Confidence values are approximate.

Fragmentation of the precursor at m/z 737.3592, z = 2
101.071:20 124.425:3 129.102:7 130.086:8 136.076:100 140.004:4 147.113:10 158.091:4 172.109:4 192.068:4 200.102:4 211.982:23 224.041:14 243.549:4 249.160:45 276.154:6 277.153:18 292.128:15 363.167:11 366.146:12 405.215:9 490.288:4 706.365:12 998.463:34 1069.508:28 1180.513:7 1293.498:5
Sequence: IYQAYESETLEK
Assignment confidence: secure
Chemical formula: C66H100N14O24 | Theoretical neutral mass: 1472.7035 Da | Precursor mass error: +0.2 ppm | Share of listed intensity explained: 81% | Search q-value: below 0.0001 | Protein match: ATP-dependent RecD2 DNA helicase (recD2, O34481) | Protein positions: 181-192 | Organism: Bacillus subtilis | Measured neutral mass: 1472.704 Da | Order not shown by the fragments: I1-Y2, Y5-E6, S7-E8, T9-L10
Matched peaks: {"147.113": "y(1)", "276.154": "y(2)", "490.288": "y(4)", "706.365": "y(6)", "998.463": "y(8)", "1069.508": "y(9)", "277.153": "b(2)", "405.215": "b(3)", "129.102": "y(1)-H2O", "130.086": "y(1)-NH3", "249.160": "a(2)", "172.109": "internal QA-CO", "200.102": "internal QA", "292.128": "internal YQ", "363.167": "internal YQA", "101.071": "Imm-Q", "136.076": "Imm-Y"}

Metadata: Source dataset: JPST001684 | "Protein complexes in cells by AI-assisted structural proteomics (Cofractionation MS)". Species sampled: Bacillus subtilis subsp. subtilis str. 168. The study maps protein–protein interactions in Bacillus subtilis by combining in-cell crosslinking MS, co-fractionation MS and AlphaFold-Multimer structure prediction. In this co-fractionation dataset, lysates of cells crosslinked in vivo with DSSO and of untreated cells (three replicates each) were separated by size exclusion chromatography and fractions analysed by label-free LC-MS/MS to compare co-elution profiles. Experimental condition: strain: 168. Digestion was done with trypsin. Spectrometer: Q Exactive.